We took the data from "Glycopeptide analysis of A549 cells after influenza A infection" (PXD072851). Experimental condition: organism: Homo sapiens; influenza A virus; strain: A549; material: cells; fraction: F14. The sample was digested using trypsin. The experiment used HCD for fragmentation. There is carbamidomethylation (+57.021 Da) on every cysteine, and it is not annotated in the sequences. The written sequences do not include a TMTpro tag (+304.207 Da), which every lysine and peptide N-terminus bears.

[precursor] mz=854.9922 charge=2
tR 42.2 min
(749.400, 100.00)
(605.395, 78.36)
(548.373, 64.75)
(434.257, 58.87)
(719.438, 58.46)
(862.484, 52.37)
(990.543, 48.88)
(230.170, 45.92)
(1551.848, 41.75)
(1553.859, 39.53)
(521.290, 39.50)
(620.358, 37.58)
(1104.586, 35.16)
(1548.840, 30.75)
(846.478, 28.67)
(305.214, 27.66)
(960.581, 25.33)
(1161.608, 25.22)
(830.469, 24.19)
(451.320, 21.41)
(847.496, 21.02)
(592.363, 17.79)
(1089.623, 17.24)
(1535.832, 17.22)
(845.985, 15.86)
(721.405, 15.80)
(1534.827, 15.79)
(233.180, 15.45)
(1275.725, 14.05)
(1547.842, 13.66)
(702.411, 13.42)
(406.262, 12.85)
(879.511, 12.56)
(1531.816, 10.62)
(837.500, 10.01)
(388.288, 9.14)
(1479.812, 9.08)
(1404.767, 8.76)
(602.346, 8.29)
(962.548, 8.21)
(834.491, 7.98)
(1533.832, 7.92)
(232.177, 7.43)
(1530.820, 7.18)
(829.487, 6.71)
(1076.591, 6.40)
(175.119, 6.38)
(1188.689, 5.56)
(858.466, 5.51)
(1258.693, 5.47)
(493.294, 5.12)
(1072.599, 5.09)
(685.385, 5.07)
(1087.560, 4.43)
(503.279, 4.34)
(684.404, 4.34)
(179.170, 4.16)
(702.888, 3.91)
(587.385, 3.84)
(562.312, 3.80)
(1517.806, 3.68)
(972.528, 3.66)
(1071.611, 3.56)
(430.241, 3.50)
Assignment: ESVELQNGPK (secure)
Modifications: only the fixed ones; Molecular formula: C62[13C]14H127N15[15N]4O24; Monoisotopic mass: 1707.9652 Da; Bond coverage: 9 of 9; Taxon: Homo sapiens; Observed mass: 1707.970 Da; Residues the ladder does not order: none
Peak labels:
  305.21 tag ion
  406.26 a1
  434.26 b1
  451.32 y1
  493.29 a2
  503.28 b2-18
  521.29 b2
  548.37 y2
  587.39 y3-18
  592.36 a3
  602.35 b3-18
  605.40 y3
  620.36 b3
  702.41 y4-17
  719.44 y4
  721.41 a4
  749.40 b4
  830.47 y5-17
  834.49 a5
  845.99 parent-18^2+
  846.48 parent-17^2+
  847.50 y5
  862.48 b5
  960.58 y6
  962.55 a6
  972.53 b6-18
  990.54 b6
  1071.61 y7-18
  1072.60 y7-17
  1076.59 a7
  1087.56 b7-17
  1089.62 y7
  1104.59 b7
  1161.61 b8
  1188.69 y8
  1258.69 y9-17
  1275.73 y9